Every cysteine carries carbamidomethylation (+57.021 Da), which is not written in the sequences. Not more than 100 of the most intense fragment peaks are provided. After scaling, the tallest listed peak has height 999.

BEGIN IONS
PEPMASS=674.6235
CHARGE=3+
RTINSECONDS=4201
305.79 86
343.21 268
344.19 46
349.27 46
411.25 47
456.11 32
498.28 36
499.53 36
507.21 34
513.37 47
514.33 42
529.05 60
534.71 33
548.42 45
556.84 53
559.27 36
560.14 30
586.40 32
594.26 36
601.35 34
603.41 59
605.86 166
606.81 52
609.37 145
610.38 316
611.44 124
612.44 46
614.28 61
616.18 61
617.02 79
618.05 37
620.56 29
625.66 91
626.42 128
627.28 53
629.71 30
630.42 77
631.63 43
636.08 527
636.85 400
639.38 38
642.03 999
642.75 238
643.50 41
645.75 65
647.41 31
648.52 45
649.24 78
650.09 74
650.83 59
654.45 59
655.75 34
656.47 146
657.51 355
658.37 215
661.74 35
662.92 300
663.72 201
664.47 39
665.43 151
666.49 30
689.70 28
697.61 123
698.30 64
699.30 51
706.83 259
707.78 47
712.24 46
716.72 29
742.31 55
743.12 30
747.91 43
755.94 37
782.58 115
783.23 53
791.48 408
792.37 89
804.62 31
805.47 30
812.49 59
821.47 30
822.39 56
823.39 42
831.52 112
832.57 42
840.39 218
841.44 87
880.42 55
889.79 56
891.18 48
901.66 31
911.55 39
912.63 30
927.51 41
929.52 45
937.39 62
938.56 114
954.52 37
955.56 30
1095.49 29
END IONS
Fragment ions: {"y3 +PVK": 343.21, "y5 +GL": 513.37, "y6 +P": 610.38, "y6^2+": 305.79, "y8 +DS": 812.49, "y9 +D": 927.51, "b9": 1095.49, "b10^2+ +D": 605.86, "b11^2+ +D": 662.92, "b12^2+ +S": 706.83, "b17^2+": 938.56, "b5-H2O": 609.37, "b10-H3PO4^2+": 556.84, "b11-H3PO4^2+": 614.28, "b12-H3PO4^2+": 657.51, "b15-H3PO4^2+": 791.48, "b15-H2O^2+": 831.52, "y7 or b12-H2O^2+": 697.61, "parent-H3PO4^3+": 642.03, "y6 isotope": 611.44}
Best candidate: AKFS[Phospho]IGS[Phospho]DEDDSPGLPVK
Assignment confidence: 0.99
Calculated monoisotopic mass: 2020.8432 Da
Error: +2.7 ppm
Matched intensity: 42%
Bonds covered: 7 of 17
Source protein: Anion exchange protein 3 (Slc4a3, P16283)
Location: 164-181
Neutral mass: 2020.849 Da

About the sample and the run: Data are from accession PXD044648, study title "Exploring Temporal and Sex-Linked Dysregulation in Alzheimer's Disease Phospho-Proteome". Species of origin: Mus musculus. Sample details: material: hippocampus; time: 9 months of age; extract: TiO2-enriched phosphopeptides. Protein cleavage by trypsin. Instrument and fragmentation method: LTQ Orbitrap Elite, CID. Fragment tolerance: 0.5 m/z.